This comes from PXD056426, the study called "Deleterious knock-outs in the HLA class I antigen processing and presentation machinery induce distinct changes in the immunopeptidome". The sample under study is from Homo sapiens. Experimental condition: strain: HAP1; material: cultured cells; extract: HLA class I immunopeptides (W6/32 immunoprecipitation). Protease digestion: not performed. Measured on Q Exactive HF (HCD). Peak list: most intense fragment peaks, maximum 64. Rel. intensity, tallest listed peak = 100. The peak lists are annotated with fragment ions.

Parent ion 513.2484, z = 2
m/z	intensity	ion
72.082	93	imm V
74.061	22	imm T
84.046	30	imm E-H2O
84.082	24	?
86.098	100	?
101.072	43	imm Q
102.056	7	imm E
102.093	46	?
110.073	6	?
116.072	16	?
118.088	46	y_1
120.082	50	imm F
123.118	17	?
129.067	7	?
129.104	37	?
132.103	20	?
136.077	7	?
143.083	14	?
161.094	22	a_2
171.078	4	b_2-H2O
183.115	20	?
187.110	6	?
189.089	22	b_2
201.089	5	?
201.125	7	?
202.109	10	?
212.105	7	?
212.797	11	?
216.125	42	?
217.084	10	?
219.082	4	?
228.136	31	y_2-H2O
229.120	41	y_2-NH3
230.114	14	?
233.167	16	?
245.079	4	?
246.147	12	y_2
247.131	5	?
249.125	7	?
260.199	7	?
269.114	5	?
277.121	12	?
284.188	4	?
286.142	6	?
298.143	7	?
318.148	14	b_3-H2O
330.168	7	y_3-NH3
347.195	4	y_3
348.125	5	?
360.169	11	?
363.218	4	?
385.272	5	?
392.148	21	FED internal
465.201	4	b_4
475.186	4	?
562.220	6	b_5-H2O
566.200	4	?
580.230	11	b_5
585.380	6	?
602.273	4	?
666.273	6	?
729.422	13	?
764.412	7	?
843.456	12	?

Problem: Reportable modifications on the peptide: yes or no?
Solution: No reportable modification.

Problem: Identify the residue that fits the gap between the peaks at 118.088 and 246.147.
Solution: The step is 128.059; glutamine (Q) has residue mass 128.059 and matches it.

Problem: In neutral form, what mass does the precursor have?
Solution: 1024.482 Da, which is the difference m/z − 1.00728 multiplied by 2.

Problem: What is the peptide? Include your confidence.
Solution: STFEDVTQV
Match confidence: very high, 99%

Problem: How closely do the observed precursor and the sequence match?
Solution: The computed m/z is 513.2429; the error is therefore +10.7 ppm.

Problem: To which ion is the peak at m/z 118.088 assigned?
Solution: What appears at m/z 118.088 is y_1, namely the last residue (V), charge 1+.

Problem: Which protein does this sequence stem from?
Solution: Src substrate cortactin (CTTN, Q14247), residues 322 to 330.